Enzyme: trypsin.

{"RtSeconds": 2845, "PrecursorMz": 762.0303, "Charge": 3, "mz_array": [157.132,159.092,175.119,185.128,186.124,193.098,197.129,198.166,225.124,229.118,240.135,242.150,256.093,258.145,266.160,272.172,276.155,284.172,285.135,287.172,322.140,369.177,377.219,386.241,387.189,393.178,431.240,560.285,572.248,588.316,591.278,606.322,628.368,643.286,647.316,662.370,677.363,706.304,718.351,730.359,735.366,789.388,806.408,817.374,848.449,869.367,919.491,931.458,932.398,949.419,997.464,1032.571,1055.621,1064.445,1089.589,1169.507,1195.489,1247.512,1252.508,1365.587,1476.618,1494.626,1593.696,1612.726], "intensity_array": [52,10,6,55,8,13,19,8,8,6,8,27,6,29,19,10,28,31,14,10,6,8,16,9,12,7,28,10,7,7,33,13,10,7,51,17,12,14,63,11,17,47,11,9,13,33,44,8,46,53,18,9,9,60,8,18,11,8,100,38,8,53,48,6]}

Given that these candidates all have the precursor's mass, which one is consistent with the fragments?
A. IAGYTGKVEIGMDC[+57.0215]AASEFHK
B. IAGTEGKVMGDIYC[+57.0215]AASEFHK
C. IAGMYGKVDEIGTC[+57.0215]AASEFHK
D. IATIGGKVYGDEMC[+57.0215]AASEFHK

The answer is A. Number of matched b and y ions: 18 for A, 9 for B, 9 for C and 8 for D.

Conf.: confident
Explained peaks:
a2	157.132
b2	185.128
GK internal	186.124
VE internal	229.118
b3	242.150
y2-H2O	266.160
y2	284.172
FH internal	285.135
TGK internal	287.172
GYT internal	322.140
TGKV internal	386.241
AGYT internal	393.178
y3	431.240
y4	560.285
y5	647.316
y6	718.351
y7	789.388
b9	919.491
y8-NH3	932.398
y8	949.419
b10	1032.571
y9	1064.445
b11	1089.589
y10	1195.489
y11	1252.508
y12	1365.587
y13-H2O	1476.618
y13	1494.626
y14	1593.696